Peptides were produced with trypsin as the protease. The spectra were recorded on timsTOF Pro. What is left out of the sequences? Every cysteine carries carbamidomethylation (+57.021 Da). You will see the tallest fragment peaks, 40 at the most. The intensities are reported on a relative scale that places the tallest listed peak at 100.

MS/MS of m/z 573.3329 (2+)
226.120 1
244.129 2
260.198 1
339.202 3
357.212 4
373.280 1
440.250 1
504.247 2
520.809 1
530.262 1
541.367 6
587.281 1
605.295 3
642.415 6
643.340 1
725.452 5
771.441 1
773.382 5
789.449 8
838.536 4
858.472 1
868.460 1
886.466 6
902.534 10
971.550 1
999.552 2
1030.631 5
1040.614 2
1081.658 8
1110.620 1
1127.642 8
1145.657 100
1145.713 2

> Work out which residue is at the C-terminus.
Lysine, K.

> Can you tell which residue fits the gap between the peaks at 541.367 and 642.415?
That is a gap of 101.048, so it matches threonine (T) (residue mass 101.048).

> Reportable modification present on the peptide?
Yes, the peptide bears oxidation on M4.

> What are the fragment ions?
prec+ 1145.66, y8+ 902.53, y7+ 789.45, y6+ 642.42, y5+ 541.37, b8+ 886.47, y9+ 1030.63, y7-CH4SO+ 725.45, b7+ 773.38, y8-CH4SO+ 838.54, b3+ 357.21, b5+ 605.30, b3-H2O+ 339.20, b2+ 244.13, b4+ 504.25, b9+ 999.55, y2+ 260.20, b2-H2O+ 226.12, a8+ 858.47, b4-CH4SO+ 440.25, b5-H2O+ 587.28, b8-H2O+ 868.46, y3+ 373.28, a9+ 971.55, y7-H2O+ 771.44

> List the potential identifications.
{"DKLM(ox)TPALLK": "99%"}

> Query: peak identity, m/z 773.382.
That peak, m/z 773.382, is b7+: the first 7 residues (DKLMTPA), charge 1+.

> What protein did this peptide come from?
Uncharacterized protein (Amuc_1213, B2URF3), residues 112 to 121.